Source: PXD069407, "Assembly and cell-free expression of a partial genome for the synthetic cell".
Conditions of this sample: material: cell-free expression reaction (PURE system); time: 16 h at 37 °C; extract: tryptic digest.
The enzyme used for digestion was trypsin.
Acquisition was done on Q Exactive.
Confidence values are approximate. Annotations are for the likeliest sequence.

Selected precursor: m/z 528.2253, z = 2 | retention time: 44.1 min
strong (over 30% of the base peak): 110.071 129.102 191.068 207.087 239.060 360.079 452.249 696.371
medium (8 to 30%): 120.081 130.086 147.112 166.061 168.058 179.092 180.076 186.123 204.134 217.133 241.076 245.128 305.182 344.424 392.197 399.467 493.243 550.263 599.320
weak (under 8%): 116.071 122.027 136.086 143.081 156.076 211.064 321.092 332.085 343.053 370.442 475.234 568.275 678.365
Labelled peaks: {"y1 +K": 147.112, "y2 +G": 204.134, "y3 +T": 305.182, "y4 +F": 452.249, "y5 +F": 599.320, "y6 +P": 696.371, "b2 +C[Cysteinyl]H": 360.079, "y1-H2O": 129.102, "y1-NH3": 130.086, "y2-H2O": 186.123, "y6-H2O": 678.365, "a2": 332.085, "PF-CO internal": 217.133, "PF internal": 245.128, "PFF internal": 392.197, "PFFT internal": 493.243, "PFFTG internal": 550.263, "imm(H)": 110.071, "imm(F)": 120.081}
Plausible peptides:
1. C[Cysteinyl]HPFFTGK (85%)
Mods: cysteinylation on C1; Mass error: -0.4 ppm; Backbone bonds with an ion: 6 of 7; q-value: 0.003; Precursor neutral mass: 1054.436 Da; Stretches of unproven order: C1-H2